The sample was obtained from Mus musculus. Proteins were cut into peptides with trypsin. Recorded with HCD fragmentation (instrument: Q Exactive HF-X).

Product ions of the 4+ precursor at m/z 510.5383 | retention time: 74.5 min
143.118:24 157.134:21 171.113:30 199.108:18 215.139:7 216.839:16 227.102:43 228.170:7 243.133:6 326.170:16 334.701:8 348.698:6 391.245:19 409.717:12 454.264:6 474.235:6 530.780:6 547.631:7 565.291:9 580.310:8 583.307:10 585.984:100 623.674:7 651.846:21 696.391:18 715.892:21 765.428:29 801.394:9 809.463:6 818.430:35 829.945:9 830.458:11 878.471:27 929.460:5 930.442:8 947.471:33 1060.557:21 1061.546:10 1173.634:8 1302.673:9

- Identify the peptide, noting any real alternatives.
  VAIPEVKEIIEGCIRQNK - 99%

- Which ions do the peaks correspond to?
  y15^3 (585.984); int(PE) (227.102); y7 (818.430); y8 (947.471); b2 (171.113); y13^2 (765.428); y15^2 (878.471); a2 (143.118); y12^2 (715.892); y9 (1060.557); y11^2 (651.846); int(PEVKEI) (696.391); int(PE-28) (199.108); int(PEV) (326.170); y7^2 (409.717); int(PEVKE) (583.307); y11 (1302.673); y14^2 (829.945); y7-17 (801.394); y10 (1173.634); y8-17 (930.442); y16^3 (623.674); int(EI-28) (215.139); int(VK) (228.170); y9^2 (530.780); int(EI) (243.133); int(PEVK) (454.264); y8^2 (474.235); y8-18 (929.460)

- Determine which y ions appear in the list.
  y7, y8, y9, y10, y11, y12, y13, y14, y15 and y16.

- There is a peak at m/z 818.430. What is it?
  Identity of m/z 818.430: y7 - the last 7 residues (GCIRQNK), charge 1+.